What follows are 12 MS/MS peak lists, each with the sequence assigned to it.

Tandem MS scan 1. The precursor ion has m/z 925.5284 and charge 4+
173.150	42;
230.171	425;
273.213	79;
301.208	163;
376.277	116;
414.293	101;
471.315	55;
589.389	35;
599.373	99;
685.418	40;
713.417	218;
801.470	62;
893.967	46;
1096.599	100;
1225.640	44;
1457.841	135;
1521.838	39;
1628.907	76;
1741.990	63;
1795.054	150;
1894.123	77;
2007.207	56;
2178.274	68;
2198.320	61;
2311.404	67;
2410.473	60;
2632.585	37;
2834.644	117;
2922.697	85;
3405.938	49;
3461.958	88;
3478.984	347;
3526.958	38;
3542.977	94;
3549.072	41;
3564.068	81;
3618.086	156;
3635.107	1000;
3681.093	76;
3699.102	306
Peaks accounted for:
  376.277 y1
  589.389 y3
  1521.838 y9
  301.208 b1
  414.293 b2
  471.315 b3
  599.373 b4
  713.417 b5
  1096.599 b9
  1225.640 b10
  1795.054 b13
  1894.123 b14
  2007.207 b15
  2178.274 b17
  2632.585 b19
  2834.644 b21
  801.470 y5-CH4SO
  1457.841 y9-CH4SO
  1628.907 y11-CH4SO
  1741.990 y12-CH4SO
  2198.320 y14-CH4SO
  2311.404 y15-CH4SO
  2410.473 y16-CH4SO
  2922.697 y21-CH4SO
  273.213 a1
  685.418 a5
  3699.102 prec
  230.171 cleaved tag
Top hit: (tmt)-ALGQNPTNAEVLK(tmt)VLGNPK(tmt)SDEM(ox)NVK(tmt)
Chance of being right: 99%
Chemical formula: C150[13C]16H280N38[15N]4O49S; Calculated monoisotopic mass: 3698.0848 Da; Error: -0.1 ppm; Bond coverage: 15 of 25; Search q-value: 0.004; Protein: Myosin light polypeptide 6 (MYL6, P60660); Protein positions: 38-63

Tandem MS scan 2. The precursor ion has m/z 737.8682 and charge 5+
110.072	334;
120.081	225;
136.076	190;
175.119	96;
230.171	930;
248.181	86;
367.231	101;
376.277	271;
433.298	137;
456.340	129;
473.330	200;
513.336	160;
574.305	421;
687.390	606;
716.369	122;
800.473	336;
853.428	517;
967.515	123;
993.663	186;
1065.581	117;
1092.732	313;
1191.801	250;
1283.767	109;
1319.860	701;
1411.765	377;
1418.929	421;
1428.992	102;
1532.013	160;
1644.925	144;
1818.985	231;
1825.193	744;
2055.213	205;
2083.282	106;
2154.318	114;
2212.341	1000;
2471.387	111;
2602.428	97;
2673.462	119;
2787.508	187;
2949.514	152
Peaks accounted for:
  376.277 y1
  473.330 y2
  1428.992 y7
  1825.193 y11
  2083.282 y13
  2154.318 y14
  367.231 b1
  993.663 b5
  1092.732 b6
  1191.801 b7
  1319.860 b8
  1418.929 b9
  1532.013 b10
  110.072 imm H
  230.171 cleaved tag
Top hit: (tmt)-HIGK(tmt)VVVQVLAEEPEAVLK(tmt)GAK(tmt)PK(tmt)
Chance of being right: 99%
Chemical formula: C156[13C]20H299N36[15N]5O42; Calculated monoisotopic mass: 3684.3044 Da; Error: +0.1 ppm; Bond coverage: 12 of 23; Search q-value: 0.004; Protein: Fatty acid synthase (FASN, P49327); Protein positions: 1848-1871

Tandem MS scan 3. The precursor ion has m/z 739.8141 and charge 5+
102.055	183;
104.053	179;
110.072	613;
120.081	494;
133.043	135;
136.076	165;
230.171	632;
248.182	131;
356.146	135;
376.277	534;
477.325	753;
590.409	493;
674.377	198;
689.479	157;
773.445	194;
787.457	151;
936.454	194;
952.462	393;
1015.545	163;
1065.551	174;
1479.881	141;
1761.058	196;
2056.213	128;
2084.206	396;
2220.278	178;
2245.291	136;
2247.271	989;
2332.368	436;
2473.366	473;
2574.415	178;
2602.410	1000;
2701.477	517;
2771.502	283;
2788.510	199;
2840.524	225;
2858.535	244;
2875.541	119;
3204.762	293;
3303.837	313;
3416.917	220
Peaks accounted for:
  376.277 y1
  477.325 y2
  590.409 y3
  689.479 y4
  2084.206 b12
  2247.271 b13
  2473.366 b15
  2602.410 b16
  2701.477 b17
  2788.510 b18
  2875.541 b19
  2771.502 b18-NH3
  2858.535 b19-NH3
  2056.213 a12
  2574.415 a16
  356.146 int. PEE
  102.055 imm E
  104.053 imm M
  120.081 imm F
  136.076 imm Y
  230.171 cleaved tag
Top hit: (tmt)-VQVEYK(tmt)GETK(tmt)SFYPEEVSSMVLTK(tmt)
Chance of being right: 90%
Chemical formula: C157[13C]16H276N32[15N]4O49S; Calculated monoisotopic mass: 3694.0351 Da; Error: -0.3 ppm; Bond coverage: 11 of 23; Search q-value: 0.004; Protein: Heat shock cognate 71 kDa protein (HSPA8, P11142); Protein positions: 103-126

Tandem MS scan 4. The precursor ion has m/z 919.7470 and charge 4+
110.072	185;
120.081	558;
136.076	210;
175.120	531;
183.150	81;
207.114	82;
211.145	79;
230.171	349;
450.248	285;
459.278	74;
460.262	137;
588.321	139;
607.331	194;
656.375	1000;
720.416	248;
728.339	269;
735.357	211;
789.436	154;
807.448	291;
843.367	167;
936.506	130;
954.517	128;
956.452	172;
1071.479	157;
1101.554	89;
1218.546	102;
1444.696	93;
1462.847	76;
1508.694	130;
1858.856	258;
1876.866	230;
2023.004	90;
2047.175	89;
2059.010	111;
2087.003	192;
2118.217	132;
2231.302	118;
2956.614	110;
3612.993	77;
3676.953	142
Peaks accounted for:
  175.120 y1
  656.375 y6
  2047.175 y14
  2118.217 y15
  2231.302 y16
  460.262 b2
  607.331 b3
  720.416 b4
  807.448 b5
  954.517 b6
  1101.554 b7
  789.436 b5-H2O
  936.506 b6-H2O
  2956.614 b20-CH4SO
  120.081 imm F
  230.171 cleaved tag
Top hit: (tmt)-TEFLSFM(ox)NTELAAFTK(tmt)NQK(tmt)DPGVLDR
Chance of being right: 90%
Chemical formula: C156[13C]12H266N37[15N]3O49S; Calculated monoisotopic mass: 3674.9587 Da; Error: +0.1 ppm; Bond coverage: 11 of 25; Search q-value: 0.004; Protein: Protein S100-A11 (S100A11, P31949); Protein positions: 37-62

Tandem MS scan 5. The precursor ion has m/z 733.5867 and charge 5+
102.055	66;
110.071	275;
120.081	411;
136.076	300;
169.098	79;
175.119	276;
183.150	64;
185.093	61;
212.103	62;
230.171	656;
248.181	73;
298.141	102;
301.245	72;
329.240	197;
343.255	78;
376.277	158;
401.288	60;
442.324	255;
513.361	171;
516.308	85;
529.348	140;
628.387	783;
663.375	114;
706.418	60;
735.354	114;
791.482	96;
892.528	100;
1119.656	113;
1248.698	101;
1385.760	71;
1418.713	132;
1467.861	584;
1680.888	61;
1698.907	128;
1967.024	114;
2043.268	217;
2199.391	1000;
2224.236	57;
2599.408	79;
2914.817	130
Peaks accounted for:
  175.119 y1
  401.288 y3
  529.348 y4
  791.482 y6
  892.528 y7
  1119.656 y9
  1248.698 y10
  1385.760 y11
  329.240 b1
  442.324 b2
  513.361 b3
  628.387 b4
  1967.024 b14
  1680.888 y14-NH3
  301.245 a1
  185.093 int. PS
  212.103 int. PN
  102.055 imm E
  110.071 imm H
  120.081 imm F
  136.076 imm Y
  230.171 cleaved tag
Top hit: (tmt)-VLADPSDDTK(tmt)GFFDPNTHENLTYVQLLR
Chance of being right: 90%
Chemical formula: C159[13C]8H257N39[15N]2O51; Calculated monoisotopic mass: 3662.8986 Da; Error: -0.4 ppm; Bond coverage: 13 of 27; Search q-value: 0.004; Protein: Epiplakin (EPPK1, P58107)

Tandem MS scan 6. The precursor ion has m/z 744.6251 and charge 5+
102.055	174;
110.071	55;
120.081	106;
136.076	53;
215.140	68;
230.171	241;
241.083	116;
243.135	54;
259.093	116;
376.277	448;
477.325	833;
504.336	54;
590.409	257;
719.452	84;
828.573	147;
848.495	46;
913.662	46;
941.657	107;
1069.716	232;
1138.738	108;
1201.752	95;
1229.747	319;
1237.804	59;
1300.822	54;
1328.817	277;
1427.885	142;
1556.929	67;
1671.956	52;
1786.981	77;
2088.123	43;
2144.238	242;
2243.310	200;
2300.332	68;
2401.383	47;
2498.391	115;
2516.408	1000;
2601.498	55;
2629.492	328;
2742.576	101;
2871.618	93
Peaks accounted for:
  376.277 y1
  477.325 y2
  590.409 y3
  719.452 y4
  848.495 y5
  828.573 b3
  941.657 b4
  1069.716 b5
  1229.747 b6
  1328.817 b7
  1427.885 b8
  1556.929 b9
  1671.956 b10
  1786.981 b11
  2144.238 b12
  2243.310 b13
  2300.332 b14
  2401.383 b15
  2516.408 b16
  2629.492 b17
  2742.576 b18
  2871.618 b19
  2498.391 b16-H2O
  913.662 a4
  1201.752 a6
  1300.822 a7
  2601.498 a17
  215.140 int. IT
  241.083 int. EE-H2O
  243.135 int. LE
  259.093 int. EE
  102.055 imm E
  230.171 cleaved tag
Top hit: (tmt)-K(tmt)LQIQC(cam)VVEDDK(tmt)VGTDLLEEEITK(tmt)
Chance of being right: 99%
Chemical formula: C152[13C]16H284N34[15N]4O52S; Calculated monoisotopic mass: 3718.0886 Da; Error: +0.1 ppm; Bond coverage: 21 of 23; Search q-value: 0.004; Protein: Elongation factor 1-delta (EEF1D, P29692); Protein positions: 242-265

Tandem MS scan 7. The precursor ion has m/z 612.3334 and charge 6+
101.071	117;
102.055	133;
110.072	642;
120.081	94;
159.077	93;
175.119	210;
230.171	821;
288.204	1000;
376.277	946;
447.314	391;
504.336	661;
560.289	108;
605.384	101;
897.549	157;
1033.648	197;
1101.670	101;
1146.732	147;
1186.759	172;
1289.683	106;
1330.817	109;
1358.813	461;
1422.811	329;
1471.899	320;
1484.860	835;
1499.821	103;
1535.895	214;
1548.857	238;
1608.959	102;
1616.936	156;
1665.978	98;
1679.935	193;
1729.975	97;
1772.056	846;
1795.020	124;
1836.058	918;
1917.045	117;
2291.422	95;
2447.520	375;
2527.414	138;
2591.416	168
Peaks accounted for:
  376.277 y1
  447.314 y2
  504.336 y3
  605.384 y4
  1033.648 b5
  1146.732 b6
  1422.811 b8
  1535.895 b9
  1729.975 b11
  2591.416 b18
  1358.813 b8-CH4SO
  1471.899 b9-CH4SO
  1608.959 b10-CH4SO
  1665.978 b11-CH4SO
  1795.020 b12-CH4SO
  2527.414 b18-CH4SO
  102.055 imm E
  110.072 imm H
  120.081 imm F
  230.171 cleaved tag
Top hit: (tmt)-FELGK(tmt)LM(ox)ELHGEGSSSGK(tmt)ATGDETGAK(tmt)
Chance of being right: 90%
Chemical formula: C147[13C]16H266N36[15N]4O52S; Calculated monoisotopic mass: 3667.9539 Da; Error: +0.8 ppm; Bond coverage: 10 of 26; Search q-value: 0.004; Protein: Small ribosomal subunit protein eS1 (RPS3A, P61247); Protein positions: 223-249

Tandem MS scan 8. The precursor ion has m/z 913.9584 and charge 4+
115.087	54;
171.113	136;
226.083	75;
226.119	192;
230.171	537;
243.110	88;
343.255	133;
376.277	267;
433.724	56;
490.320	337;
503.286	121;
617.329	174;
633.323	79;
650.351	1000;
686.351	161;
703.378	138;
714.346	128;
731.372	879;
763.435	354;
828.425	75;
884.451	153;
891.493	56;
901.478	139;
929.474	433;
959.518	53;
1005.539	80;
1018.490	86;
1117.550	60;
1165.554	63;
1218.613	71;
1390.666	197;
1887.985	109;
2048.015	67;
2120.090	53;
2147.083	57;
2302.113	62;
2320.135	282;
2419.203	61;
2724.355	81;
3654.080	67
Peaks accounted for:
  376.277 y1
  490.320 y2
  650.351 y3
  763.435 y4
  891.493 y5
  1005.539 y6
  2724.355 y20
  343.255 b1
  503.286 b2
  617.329 b3
  731.372 b4
  828.425 b5
  929.474 b6
  1887.985 b13
  2048.015 b14
  2147.083 b15
  633.323 y3-NH3
  1117.550 y7-NH3
  1218.613 y8-NH3
  714.346 b4-NH3
  2302.113 b17-NH3
  703.378 a4
  901.478 a6
  226.119 int. PQ
  243.110 int. NQ
  230.171 cleaved tag
Top hit: (tmt)-LC(cam)NNPTPQFGGK(tmt)DC(cam)VGDVTENQIC(cam)NK(tmt)
Chance of being right: 99%
Chemical formula: C145[13C]12H253N40[15N]3O50S3; Calculated monoisotopic mass: 3651.8052 Da; Error: -0.2 ppm; Bond coverage: 15 of 25; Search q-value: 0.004; Protein: Thrombospondin-1 (THBS1, P07996); Protein positions: 518-543

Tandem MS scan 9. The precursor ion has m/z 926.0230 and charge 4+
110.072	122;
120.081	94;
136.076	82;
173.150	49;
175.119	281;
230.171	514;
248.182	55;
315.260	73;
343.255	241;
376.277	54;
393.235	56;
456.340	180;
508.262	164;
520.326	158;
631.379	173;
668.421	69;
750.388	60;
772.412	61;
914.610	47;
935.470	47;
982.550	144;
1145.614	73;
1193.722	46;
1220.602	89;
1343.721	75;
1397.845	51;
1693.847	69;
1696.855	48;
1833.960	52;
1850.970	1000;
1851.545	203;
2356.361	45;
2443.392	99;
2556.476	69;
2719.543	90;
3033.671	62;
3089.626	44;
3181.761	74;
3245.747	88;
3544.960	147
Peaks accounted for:
  175.119 y1
  520.326 y4
  772.412 y6
  982.550 y8
  1145.614 y9
  3033.671 y22
  3245.747 y24
  343.255 b1
  456.340 b2
  668.421 b4
  1397.845 b9
  2356.361 b15
  2443.392 b16
  2556.476 b17
  2719.543 b18
  3181.761 b22
  315.260 a1
  110.072 imm H
  120.081 imm F
  136.076 imm Y
  230.171 cleaved tag
Top hit: (tmt)-LIPDSIGK(tmt)DIEK(tmt)AC(cam)QSIYPLHDVFVR
Chance of being right: 90%
Chemical formula: C160[13C]12H277N38[15N]3O46S; Calculated monoisotopic mass: 3700.0631 Da; Error: -0.0 ppm; Bond coverage: 11 of 25; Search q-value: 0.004; Protein: Small ribosomal subunit protein eS1 (RPS3A, P61247); Protein positions: 188-213

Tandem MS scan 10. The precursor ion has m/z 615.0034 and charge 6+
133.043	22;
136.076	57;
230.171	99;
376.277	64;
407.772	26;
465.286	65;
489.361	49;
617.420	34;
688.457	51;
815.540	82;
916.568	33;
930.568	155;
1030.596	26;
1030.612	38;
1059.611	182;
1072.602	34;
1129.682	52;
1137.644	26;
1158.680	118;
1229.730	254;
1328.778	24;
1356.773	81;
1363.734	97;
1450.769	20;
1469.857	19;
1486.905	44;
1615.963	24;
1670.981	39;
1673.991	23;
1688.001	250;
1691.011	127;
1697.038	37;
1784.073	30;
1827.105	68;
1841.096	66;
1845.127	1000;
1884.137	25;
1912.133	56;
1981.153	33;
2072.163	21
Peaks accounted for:
  1137.644 y7
  1363.734 y9
  1450.769 y10
  1486.905 b7
  1697.038 b9
  1784.073 b10
  1841.096 b11
  1912.133 b12
  2072.163 b13
  1884.137 a12
  133.043 imm C(cam)
  136.076 imm Y
  230.171 cleaved tag
Top hit: (tmt)-GK(tmt)PVEK(tmt)C(cam)PLSGAC(cam)YSPEFK(tmt)GQIC(cam)R
Chance of being right: 90%
Chemical formula: C151[13C]16H270N38[15N]4O44S3; Calculated monoisotopic mass: 3683.9761 Da; Error: +0.2 ppm; Bond coverage: 9 of 23; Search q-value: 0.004; Protein: Coatomer subunit alpha (COPA, P53621); Protein positions: 1179-1202

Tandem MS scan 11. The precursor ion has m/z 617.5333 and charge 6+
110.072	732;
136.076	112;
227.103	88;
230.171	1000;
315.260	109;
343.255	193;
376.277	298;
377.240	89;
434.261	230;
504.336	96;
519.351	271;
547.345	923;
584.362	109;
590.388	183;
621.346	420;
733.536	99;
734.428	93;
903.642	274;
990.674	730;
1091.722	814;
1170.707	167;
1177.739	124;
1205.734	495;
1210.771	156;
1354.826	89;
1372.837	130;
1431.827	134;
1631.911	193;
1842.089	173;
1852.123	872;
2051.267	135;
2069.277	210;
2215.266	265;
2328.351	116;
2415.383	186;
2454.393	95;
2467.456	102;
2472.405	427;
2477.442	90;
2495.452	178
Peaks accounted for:
  376.277 y1
  733.536 y2
  903.642 y4
  990.674 y5
  1091.722 y6
  1372.837 y9
  2069.277 y13
  2495.452 y17
  343.255 b1
  621.346 b3
  734.428 b4
  1205.734 b6
  1431.827 b8
  1631.911 b10
  2215.266 b13
  2328.351 b14
  2415.383 b15
  2472.405 b16
  1210.771 y7-H2O
  1354.826 y9-H2O
  2051.267 y13-H2O
  2477.442 y17-H2O
  2454.393 b16-H2O
  315.260 a1
  1177.739 a6
  227.103 int. PE
  584.362 int. K(tmt)PE
  110.072 imm H
  136.076 imm Y
  230.171 cleaved tag
Top hit: (tmt)-IYDLNK(tmt)PEAEPK(tmt)EISGHTSGIK(tmt)K(tmt)
Chance of being right: 99%
Chemical formula: C153[13C]20H284N35[15N]5O47; Calculated monoisotopic mass: 3699.1585 Da; Error: -0.6 ppm; Bond coverage: 15 of 22; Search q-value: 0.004; Protein: Serine-threonine kinase receptor-associated protein (STRAP, Q9Y3F4); Protein positions: 126-148

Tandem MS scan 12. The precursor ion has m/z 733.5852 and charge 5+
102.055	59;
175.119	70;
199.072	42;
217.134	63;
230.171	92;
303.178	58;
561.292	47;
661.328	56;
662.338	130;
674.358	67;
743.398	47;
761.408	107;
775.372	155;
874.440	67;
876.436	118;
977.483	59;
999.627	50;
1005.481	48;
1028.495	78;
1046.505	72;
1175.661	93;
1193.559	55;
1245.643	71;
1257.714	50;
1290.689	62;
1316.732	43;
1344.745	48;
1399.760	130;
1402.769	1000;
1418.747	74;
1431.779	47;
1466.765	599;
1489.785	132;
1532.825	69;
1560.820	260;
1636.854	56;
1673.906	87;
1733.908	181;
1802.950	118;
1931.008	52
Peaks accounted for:
  1175.661 y9
  1290.689 y10
  1418.747 y11
  1489.785 y12
  1636.854 y13
  1733.908 y14
  999.627 b5
  1257.714 b7
  1344.745 b8
  1431.779 b9
  1560.820 b10
  1673.906 b11
  1802.950 b12
  1931.008 b13
  1532.825 a10
  102.055 imm E
  230.171 cleaved tag
Top hit: (tmt)-SEPVK(tmt)EESSELEQPFAQDTSSVGPDRK(tmt)
Chance of being right: 99%
Chemical formula: C149[13C]12H258N37[15N]3O56; Calculated monoisotopic mass: 3662.8884 Da; Error: +0.3 ppm; Bond coverage: 13 of 26; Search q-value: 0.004

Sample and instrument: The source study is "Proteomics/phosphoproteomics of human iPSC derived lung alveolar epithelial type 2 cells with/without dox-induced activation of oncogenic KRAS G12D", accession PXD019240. Taxon: Homo sapiens. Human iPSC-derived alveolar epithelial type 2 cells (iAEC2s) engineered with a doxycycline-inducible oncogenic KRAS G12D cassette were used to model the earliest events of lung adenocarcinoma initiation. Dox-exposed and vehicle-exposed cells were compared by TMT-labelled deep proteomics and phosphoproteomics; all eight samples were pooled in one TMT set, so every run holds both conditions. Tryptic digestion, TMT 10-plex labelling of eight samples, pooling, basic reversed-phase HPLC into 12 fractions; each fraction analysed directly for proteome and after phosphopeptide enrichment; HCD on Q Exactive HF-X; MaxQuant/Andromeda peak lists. Enzyme: trypsin. Tandem mass spectra were obtained on Q Exactive HF-X. Charge deconvolution was applied to those fragments whose charge was readable.